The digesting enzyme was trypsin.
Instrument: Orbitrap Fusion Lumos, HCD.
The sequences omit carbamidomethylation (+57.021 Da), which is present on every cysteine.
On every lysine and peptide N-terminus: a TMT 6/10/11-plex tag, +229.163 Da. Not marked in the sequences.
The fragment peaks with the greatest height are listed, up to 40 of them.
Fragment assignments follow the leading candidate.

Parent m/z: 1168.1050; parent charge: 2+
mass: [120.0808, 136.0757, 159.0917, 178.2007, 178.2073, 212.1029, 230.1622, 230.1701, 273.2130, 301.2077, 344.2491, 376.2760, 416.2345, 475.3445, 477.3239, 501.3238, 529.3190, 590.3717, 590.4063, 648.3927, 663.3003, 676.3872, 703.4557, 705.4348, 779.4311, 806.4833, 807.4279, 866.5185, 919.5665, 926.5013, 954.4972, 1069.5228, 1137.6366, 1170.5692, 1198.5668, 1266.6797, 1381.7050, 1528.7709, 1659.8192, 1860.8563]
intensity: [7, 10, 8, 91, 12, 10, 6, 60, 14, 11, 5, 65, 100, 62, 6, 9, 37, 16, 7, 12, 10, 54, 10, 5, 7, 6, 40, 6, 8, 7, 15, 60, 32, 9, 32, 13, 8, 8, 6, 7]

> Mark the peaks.
imm F = 120.08, imm Y = 136.08, intact tag = 230.17, a1 = 273.21, b1 = 301.21, y1 = 376.28, b2 = 416.23, y2 = 475.34, a3 = 501.32, b3 = 529.32, y3 = 590.37, a4 = 648.39, int PSSYLD = 663.30, b4 = 676.39, y4 = 703.46, a5 = 779.43, b5 = 807.43, y5 = 866.52, a6 = 926.50, b6 = 954.50, b7 = 1069.52, y8 = 1137.64, a8 = 1170.57, b8 = 1198.57, y9 = 1266.68, y10 = 1381.71, y11 = 1528.77, y12 = 1659.82, b14 = 1860.86

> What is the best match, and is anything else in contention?
ADIFMFDEPSSYLDVK (very strong, 99%)

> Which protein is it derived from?
ATP-binding cassette sub-family E member 1 (Abce1, P61222), residues 235 to 250.